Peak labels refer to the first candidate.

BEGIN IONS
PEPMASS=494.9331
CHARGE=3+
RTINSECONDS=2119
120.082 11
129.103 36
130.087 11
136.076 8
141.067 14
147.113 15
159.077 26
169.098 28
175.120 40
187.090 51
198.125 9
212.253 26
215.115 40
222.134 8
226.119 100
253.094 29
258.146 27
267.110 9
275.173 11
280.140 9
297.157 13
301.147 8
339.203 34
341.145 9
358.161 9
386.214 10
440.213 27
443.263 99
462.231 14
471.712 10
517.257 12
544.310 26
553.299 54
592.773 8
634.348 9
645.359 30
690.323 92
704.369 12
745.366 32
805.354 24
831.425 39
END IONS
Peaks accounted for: [(129.10, "y1-H2O"), (130.09, "y1-NH3"), (147.11, "y1"), (222.13, "y4++"), (258.15, "y2-NH3"), (275.17, "y2"), (297.16, "int(PAQ)"), (339.20, "int(PQI)"), (341.15, "int(DPQ)"), (440.21, "b4"), (443.26, "y4"), (544.31, "y5"), (553.30, "b5"), (645.36, "y6"), (831.43, "y8")]
Hits:
#1 VDPQIVDATTPAQK	0.99
Monoisotopic mass: 1481.7726 Da
Matched intensity: 41%
Bond coverage: 8 of 13
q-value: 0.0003
Order not shown by the fragments: V1-Q4, D7-A8, P11-A12

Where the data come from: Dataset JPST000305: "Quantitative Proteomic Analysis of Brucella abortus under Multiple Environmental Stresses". Material from Brucella abortus was analysed. The sample: strain: 104-M; material: cells. The sample was digested using trypsin. What were the spectra measured on? Q Exactive.